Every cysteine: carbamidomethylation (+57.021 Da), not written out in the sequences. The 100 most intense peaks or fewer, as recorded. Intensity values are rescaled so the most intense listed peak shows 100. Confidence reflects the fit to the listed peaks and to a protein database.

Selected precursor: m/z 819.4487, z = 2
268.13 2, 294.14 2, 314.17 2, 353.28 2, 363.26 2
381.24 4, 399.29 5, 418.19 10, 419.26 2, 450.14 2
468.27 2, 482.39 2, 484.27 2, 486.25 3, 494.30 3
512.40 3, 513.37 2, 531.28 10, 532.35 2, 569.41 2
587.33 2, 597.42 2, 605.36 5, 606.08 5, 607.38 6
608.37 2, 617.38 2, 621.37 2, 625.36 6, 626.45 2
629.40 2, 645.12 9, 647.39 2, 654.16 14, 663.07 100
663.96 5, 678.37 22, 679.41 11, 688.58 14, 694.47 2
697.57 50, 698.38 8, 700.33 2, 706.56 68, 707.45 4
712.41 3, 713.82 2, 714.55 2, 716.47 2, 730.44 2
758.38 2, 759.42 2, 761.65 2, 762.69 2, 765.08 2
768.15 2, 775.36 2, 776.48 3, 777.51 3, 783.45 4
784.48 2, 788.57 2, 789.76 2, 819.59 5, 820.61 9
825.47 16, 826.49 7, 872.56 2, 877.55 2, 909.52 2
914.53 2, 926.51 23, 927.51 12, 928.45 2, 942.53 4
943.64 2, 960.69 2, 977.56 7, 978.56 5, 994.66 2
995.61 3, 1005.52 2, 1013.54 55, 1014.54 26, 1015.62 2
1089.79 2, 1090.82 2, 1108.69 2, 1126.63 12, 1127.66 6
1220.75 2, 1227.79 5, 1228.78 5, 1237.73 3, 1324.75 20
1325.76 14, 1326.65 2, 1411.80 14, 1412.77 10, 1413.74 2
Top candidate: ILSPTLSTFFINER
Assignment confidence: 0.99
Modified residues: none
Explained intensity: 75%
Backbone bonds with an ion: 10 of 13
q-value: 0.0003
Measured neutral mass: 1636.883 Da
Order not fixed by the main ion series: N12-R14
Marked peaks: 418.19 y3+ | 419.26 y3+ iso1 | 494.30 b5-H2O+ | 512.40 b5+ | 531.28 y4+ | 532.35 y4+ iso1 | 607.38 b6-H2O+ | 608.37 b6-H2O+ iso1 | 625.36 b6+ | 626.45 b6+ iso1 | 654.16 y11-H2O++ | 663.07 y11++ | 678.37 y5+ | 679.41 y5+ iso1 | 694.47 b7-H2O+ | 697.57 y12-H2O++ | 706.56 y12++ | 712.41 b7+ | 825.47 y6+ | 826.49 y6+ iso1 | 926.51 y7+ | 927.51 y7+ iso1 | 942.53 b9-H2O+ | 943.64 b9-H2O+ iso1 | 960.69 b9+ | 995.61 y8-H2O+ | 1013.54 y8+ | 1014.54 y8+ iso1 | 1126.63 y9+ | 1127.66 y9+ iso1 | 1227.79 y10+ | 1228.78 y10+ iso1 | 1324.75 y11+ | 1325.76 y11+ iso1 | 1411.80 y12+ | 1412.77 y12+ iso1

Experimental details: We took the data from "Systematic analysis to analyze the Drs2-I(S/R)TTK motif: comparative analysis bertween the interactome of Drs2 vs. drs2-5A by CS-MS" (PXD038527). This one is from Saccharomyces cerevisiae. The proteins were cleaved with trypsin. MS2 spectra: CID, acquired on LTQ Orbitrap Velos. MS2 resolution: low (0.5 m/z tolerance).